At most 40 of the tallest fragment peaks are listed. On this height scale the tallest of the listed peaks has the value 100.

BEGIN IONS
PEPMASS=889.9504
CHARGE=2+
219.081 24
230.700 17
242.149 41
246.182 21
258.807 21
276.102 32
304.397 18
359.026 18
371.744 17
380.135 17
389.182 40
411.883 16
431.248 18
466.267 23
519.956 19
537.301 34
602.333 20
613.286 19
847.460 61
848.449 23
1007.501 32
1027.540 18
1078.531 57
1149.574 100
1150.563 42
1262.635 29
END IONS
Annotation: 246.182 (y2); 537.301 (y4); 847.460 (y7); 1007.501 (y8); 1078.531 (y9); 1149.574 (y10); 1262.635 (y11); 242.149 (b3); 389.182 (b4); 219.081 (internal AM(ox)); 276.102 (internal M(ox)Q)
Plausible peptides:
  GIAM(ox)QIAAC(cam)PNVQYVK (prob. 99%)
Modified residues: oxidation on M4 and carbamidomethylation on C9
Formula: C77H127N21O23S2
Calculated mass: 1777.8855 Da
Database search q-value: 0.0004
Neutral mass: 1777.886 Da

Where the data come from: Species listed for the study: Synechococcus sp. and Picosynechococcus sp. PCC 7002. Recorded for this sample: strain: PCC 7002; material: cells; medium: A+ medium, 37 °C, continuous light; treatment: biotin-phenol 2.5 mM 30 min then H2O2 10 mM 1 min (APEX2 labelling); extract: streptavidin enrichment of biotinylated proteins, on-bead trypsin digest. Digested with trypsin. Acquisition was done on Q Exactive HF-X. The peak lists were processed by MaxQuant, which moves fragments of known charge to their 1+ m/z.